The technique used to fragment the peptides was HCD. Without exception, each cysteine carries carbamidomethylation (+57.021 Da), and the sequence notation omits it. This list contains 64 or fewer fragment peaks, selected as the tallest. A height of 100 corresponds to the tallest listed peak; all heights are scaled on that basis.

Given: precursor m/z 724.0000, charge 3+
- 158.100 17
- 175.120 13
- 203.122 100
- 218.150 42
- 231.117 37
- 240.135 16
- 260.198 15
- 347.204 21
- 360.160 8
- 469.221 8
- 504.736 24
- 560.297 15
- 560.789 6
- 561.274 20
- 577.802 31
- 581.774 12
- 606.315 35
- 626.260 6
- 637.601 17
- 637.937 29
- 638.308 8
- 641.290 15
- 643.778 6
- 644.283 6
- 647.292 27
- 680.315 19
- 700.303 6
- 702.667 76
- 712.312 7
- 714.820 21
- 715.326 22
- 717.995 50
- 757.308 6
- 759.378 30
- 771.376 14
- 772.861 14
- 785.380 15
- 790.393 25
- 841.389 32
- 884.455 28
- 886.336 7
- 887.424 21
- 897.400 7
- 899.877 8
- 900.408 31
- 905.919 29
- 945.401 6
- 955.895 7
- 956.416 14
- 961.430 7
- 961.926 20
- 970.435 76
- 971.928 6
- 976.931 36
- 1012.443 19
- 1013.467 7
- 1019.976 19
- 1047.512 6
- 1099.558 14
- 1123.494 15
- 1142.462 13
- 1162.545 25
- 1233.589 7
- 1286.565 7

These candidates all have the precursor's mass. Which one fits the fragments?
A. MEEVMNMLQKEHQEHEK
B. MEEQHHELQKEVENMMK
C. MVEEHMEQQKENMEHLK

MVEEHMEQQKENMEHLK, choice C.

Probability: 0.99
Marked peaks: 260.198 y2, 771.376 y6, 900.408 y7, 772.861 y12^2+, 841.389 y13^2+, 905.919 y14^2+, 970.435 y15^2+, 647.292 y15^3+, 1019.976 y16^2+, 680.315 y16^3+, 231.117 b2, 360.160 b3, 626.260 b5, 757.308 b6, 886.336 b7, 1142.462 b9, 700.303 b11^2+, 955.895 b15^2+, 1012.443 b16^2+, 897.400 y14-NH3^2+, 961.430 y15-H2O^2+, 961.926 y15-NH3^2+, 203.122 a2, 717.995 precursor-H2O^3+